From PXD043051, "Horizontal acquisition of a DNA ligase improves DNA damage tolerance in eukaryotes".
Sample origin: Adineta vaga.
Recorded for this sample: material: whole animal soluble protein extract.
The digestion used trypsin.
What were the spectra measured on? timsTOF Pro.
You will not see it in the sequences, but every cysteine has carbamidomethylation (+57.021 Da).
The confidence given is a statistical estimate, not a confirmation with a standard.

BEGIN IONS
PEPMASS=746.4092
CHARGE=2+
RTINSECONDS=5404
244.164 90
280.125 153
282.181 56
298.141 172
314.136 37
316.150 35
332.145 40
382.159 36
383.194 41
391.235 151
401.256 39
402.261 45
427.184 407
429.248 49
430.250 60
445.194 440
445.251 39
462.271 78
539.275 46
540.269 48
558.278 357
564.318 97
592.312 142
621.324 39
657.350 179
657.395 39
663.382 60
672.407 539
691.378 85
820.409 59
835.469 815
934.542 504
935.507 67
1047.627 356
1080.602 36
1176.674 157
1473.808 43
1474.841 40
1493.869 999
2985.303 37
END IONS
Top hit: [Acetyl]-ATTEIVYPLAFPK [high]
PTMs: acetylation on the N-terminus | Elemental formula: C72H110N14O20 | Error: +1.2 ppm | Intensity explained: 69% | Bond coverage: 8 of 12 | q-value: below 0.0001 | Residues the ladder does not order: A1-T3, P8-L9, P12-K13
Assignments: y7 at 835.469; y6 at 672.407; y8 at 934.542; b4 at 445.194; b4-H2O at 427.184; b5 at 558.278; y9 at 1047.627; b6 at 657.350; b3-H2O at 298.141; y10 at 1176.674; y3 at 391.235; y2 at 244.164; y4 at 462.271; b7 at 820.409; internal PLA at 282.181; internal PLAF at 429.248; b5-H2O at 540.269; internal TTE at 332.145; y4-NH3 at 445.251; internal TTE-H2O at 314.136; b3 at 316.150